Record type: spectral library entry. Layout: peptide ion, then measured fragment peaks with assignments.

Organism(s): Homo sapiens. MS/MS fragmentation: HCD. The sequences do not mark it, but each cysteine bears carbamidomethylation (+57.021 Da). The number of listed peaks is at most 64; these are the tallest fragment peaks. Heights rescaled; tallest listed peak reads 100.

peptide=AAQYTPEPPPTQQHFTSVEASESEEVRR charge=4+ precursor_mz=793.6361
115.0875 2 a2
126.0557 2
136.0761 3 immonium Y
143.0821 5 b2
175.1194 3 y1
195.1139 1 int(PP)
199.1087 10 int(TP)
200.1023 5 int(AQ)
227.1033 9 int(PE)
243.1459 1 a3
247.1090 3 int(YT-H2O)
264.1338 1 int(QY-CO)
265.1192 4 int(YT)
271.1409 13 b3
275.1035 1
292.1303 4 int(QY)
318.1457 3
327.1674 3 int(PTQ)
372.1877 2
375.1682 4 int(QYT-H2O)
376.1527 3
393.1779 1 int(QYT)
406.2082 3 a4
407.1945 1
430.2869 1 y3
434.2051 3 b4
447.1888 3
490.2311 3 int(QYTP)
507.2572 3 a5
517.2410 7 b5-H2O
518.2353 1
535.2538 7 b5
603.5472 1
603.7997 3
681.3419 2
685.5898 1
689.3363 1 y12++
739.6946 9 y19+++
753.6141 3
753.8591 3
772.0406 25 y20+++
785.3732 3
789.6158 1
798.3731 1
798.7217 4
804.3950 100 y21+++
813.3951 4 y14++
830.3979 6
841.4034 4
841.7439 7
879.7565 4 y23+++
881.9214 3 y15++
913.4528 3 y24+++
913.7750 7
945.9648 2 y16++
959.4434 2
1009.9899 1 y17++
1073.5017 3
1109.0398 10 y19++
1109.5345 15 y19++ isotope
1157.5605 13 y20++
1186.5612 2
1202.6342 4
1206.0917 15 y21++
Confidence: very high